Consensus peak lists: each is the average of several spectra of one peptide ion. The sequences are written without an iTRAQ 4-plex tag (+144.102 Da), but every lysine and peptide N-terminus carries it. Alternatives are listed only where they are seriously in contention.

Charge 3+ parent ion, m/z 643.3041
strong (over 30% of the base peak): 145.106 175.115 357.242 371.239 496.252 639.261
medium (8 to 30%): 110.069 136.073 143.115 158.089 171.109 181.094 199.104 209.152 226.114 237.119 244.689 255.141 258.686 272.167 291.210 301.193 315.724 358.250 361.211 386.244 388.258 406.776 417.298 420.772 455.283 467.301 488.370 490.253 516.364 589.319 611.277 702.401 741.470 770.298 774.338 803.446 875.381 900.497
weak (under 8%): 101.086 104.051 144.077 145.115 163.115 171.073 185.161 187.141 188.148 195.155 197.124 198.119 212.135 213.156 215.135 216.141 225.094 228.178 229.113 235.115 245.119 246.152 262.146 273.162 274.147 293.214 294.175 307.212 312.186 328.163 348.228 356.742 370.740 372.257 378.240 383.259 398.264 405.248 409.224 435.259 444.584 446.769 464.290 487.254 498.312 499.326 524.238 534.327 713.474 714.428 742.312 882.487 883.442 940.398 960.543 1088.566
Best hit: ESYDMLGITYDSHPR (almost certain)
Monoisotopic mass: 1926.8904 Da | Organism: Arabidopsis thaliana
Assigned peaks:
* 639.261 = b4
* 496.252 = y4
* 175.115 = y1
* 145.106 = intact tag
* 136.073 = imm(Y)
* 272.167 = y2
* 110.069 = imm(H)
* 770.298 = b5
* 611.277 = y5
* 255.141 = y2-NH3
* 875.381 = y7
* 158.089 = y1-NH3
* 774.338 = y6
* 524.238 = b3
* 274.147 = b1
* 104.051 = imm(M)
* 940.398 = b7
* 246.152 = a1
* 409.224 = y3
* 742.312 = a5

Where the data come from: This sample is of Arabidopsis thaliana origin. The fragmentation method was HCD.